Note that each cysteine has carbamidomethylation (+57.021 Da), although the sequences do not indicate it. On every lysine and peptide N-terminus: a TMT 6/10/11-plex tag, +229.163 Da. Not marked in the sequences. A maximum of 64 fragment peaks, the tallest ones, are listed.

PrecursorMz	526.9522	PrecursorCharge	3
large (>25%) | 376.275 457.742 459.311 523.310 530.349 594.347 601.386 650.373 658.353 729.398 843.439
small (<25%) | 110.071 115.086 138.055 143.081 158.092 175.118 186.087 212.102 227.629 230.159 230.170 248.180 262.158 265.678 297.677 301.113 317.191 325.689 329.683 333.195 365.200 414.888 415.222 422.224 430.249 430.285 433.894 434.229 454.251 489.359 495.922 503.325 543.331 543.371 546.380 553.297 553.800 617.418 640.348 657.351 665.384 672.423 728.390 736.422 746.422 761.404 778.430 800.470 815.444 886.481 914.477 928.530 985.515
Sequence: AELDANAAAM(+15.99)K
Match probability: 90%
Mods: oxidation on M10 | Formula: C61[13C]8H117N15[15N]2O22S | Error: -8.9 ppm | Intensity explained: 71% | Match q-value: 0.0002 | Organism: Chaetomium thermophilum | Neutral mass: 1577.835 Da
Matched peaks: 376.275 y1+, 523.310 y2+, 262.158 y2++, 594.347 y3+, 297.677 y3++, 665.384 y4+, 333.195 y4++, 736.422 y5+, 430.249 b2+, 543.331 b3+, 658.353 b4+, 729.398 b5+, 843.439 b6+, 914.477 b7+, 985.515 b8+, 459.311 y2-CH4SO+, 230.159 y2-CH4SO++, 530.349 y3-CH4SO+, 265.678 y3-CH4SO++, 601.386 y4-CH4SO+, 672.423 y5-CH4SO+, 640.348 b4-H2O+, 815.444 a6+, 886.481 a7+, 115.086 internal AA-CO, 143.081 internal AA, 158.092 internal AN-CO, 186.087 internal AN, 301.113 internal DAN, 230.170 cleaved tag

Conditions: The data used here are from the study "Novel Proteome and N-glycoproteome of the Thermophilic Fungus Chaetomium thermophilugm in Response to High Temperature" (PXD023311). The sample material stems from Thermochaetoides thermophila. Sample conditions: strain: CGMCC 3.17990; material: mycelium; medium: CCM medium; time: 3 days growth; temperature: 30, 50 and 55 °C mixed in one TMT set; fraction: 10. For digestion, trypsin was used. The instrument was Q Exactive Plus, and the fragmentation method was HCD.